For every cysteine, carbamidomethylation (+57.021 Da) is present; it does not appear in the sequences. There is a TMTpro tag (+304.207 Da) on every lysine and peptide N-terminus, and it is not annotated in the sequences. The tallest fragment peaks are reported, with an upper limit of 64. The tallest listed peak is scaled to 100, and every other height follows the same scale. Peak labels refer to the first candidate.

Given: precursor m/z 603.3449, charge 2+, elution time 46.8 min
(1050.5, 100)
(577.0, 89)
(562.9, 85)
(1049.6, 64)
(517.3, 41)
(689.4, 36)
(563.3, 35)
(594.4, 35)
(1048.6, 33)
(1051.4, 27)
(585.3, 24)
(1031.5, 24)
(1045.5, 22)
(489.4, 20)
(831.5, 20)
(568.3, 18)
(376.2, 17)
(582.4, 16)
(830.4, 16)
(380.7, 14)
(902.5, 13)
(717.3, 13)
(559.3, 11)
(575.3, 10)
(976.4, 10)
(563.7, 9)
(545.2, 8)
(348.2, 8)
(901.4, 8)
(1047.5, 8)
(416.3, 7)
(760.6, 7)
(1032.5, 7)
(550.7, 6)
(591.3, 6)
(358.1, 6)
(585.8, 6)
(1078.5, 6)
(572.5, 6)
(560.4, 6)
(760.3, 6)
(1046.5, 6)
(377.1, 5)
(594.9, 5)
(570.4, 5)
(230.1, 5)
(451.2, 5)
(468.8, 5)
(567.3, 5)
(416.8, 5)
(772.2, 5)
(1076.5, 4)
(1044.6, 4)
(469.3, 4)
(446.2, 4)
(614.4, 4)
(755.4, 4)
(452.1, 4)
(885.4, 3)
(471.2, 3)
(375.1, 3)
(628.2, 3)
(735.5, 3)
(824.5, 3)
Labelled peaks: 517.3 y5; 689.4 b4; 594.4 parent-H2O 2+; 1031.5 b8; 489.4 b2; 831.5 b6; 376.2 b1; 830.4 y8; 902.5 b7; 717.3 y7; 348.2 a1; 1032.5 b8 iso1; 358.1 y3-NH3; 377.1 b1 iso1; 446.2 y4; 375.1 y3; 628.2 y6-H2O
Candidates, best first:
  AIAEAAAER (very strong)
Molecular formula: C45[13C]7H89N13[15N]2O17
Cleavages seen: 7 of 8
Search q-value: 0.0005
Stretches of unproven order: A3-E4

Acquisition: Origin (species): Streptomyces formicae. The sample was digested using trypsin. How were the spectra acquired? On Orbitrap Eclipse, using CID. Fragments were measured at unit resolution, so match them within 0.5 m/z.